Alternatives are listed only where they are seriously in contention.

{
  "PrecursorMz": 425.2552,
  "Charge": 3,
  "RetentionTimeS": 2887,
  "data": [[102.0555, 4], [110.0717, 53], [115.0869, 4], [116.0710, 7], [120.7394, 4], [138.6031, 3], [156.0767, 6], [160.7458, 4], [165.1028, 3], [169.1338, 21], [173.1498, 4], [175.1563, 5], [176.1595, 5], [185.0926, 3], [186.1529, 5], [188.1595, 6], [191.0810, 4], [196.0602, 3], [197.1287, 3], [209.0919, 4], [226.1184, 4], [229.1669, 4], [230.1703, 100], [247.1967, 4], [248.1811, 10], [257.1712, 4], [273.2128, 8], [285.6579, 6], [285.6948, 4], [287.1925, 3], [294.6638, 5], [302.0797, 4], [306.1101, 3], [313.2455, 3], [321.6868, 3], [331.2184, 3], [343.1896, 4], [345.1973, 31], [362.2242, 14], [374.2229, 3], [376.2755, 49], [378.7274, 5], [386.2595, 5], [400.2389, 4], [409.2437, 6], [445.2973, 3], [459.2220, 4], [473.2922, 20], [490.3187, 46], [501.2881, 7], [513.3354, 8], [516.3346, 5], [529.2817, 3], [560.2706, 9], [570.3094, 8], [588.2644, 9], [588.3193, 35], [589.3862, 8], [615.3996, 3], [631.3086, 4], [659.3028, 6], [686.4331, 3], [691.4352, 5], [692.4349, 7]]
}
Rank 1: DK(+229.16)DPVNK(+229.16) (95%)
Elemental formula: C50[13C]8H98N12[15N]2O17
Matched intensity: 46%
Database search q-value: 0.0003
Species: Homo sapiens
Neutral mass: 1272.744 Da
Order taken from the database: D1-K2
Annotation: {"tag ion": 230.1703, "y1": 376.2755, "y2": 490.3187, "b3": 588.3193, "b2": 473.2922, "b3-18": 570.3094, "y3": 589.3862, "b3-18^2+": 285.6579, "b3^2+": 294.6638, "b4^2+": 343.1896, "y4": 686.4331, "a2": 445.2973}

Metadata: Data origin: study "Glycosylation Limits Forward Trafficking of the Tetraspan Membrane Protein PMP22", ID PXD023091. The material is from Homo sapiens. The study asks how N-glycosylation and ER quality control factors limit plasma membrane trafficking of PMP22 and its Charcot-Marie-Tooth disease variants. Myc-tagged wild type, glycosylation-deficient N41Q and unstable L16P PMP22 were expressed in HEK293 cells and co-immunoprecipitated with anti-myc beads; interacting proteins were quantified by TMT 6-plex against mock (untagged) controls. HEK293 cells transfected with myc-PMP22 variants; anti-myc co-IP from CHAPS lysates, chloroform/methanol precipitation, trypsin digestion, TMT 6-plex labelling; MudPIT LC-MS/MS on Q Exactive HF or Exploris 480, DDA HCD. The sample: strain: HEK293; material: cell lysate; treatment: anti-myc co-immunoprecipitation (PMP22 bait); extract: anti-myc immunoprecipitate; method: TMT 6-plex, MudPIT LC-MS/MS. Cleavage enzyme: trypsin. Note that fragmentation was by HCD.